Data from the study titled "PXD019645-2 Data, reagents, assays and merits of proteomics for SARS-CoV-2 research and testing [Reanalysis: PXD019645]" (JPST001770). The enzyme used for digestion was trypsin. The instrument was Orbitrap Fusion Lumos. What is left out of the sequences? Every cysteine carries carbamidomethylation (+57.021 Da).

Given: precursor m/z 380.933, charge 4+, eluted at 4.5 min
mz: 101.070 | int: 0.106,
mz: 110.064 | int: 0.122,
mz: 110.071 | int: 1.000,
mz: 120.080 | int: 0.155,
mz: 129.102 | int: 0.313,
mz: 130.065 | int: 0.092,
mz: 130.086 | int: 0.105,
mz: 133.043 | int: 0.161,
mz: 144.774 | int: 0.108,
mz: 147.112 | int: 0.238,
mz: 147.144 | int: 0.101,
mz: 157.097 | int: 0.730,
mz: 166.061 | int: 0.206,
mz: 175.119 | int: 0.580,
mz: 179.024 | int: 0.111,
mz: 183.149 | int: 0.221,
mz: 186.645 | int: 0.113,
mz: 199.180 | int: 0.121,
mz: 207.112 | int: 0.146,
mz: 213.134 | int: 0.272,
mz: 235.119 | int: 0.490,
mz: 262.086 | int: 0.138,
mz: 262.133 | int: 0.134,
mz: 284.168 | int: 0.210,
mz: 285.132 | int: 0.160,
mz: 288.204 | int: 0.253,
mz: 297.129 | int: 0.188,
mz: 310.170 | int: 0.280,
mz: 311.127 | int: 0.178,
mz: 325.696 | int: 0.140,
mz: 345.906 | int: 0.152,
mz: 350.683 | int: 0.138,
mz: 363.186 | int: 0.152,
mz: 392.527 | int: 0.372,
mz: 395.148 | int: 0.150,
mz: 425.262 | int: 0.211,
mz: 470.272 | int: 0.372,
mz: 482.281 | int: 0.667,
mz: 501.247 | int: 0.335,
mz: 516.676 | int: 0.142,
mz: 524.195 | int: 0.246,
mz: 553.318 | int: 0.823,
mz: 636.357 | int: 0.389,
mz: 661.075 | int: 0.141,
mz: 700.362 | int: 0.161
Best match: SPPHCELM[+15.9949]AGHLR (99%)
Modified residues: oxidation on M8
Share of listed intensity explained: 54%
Cleavages seen: 6 of 12
Precursor neutral mass: 1519.703 Da
Marked peaks: 110.071 immonium H | 133.043 immonium C(cam) | 157.097 a2 | 175.119 y1 | 213.134 y3++ | 235.119 int. PH | 288.204 y2 | 350.683 y6++ | 395.148 int. PHC | 425.262 y3 | 482.281 y4 | 524.195 int. PHCE | 553.318 y5 | 636.357 y6-CH4SO | 700.362 y6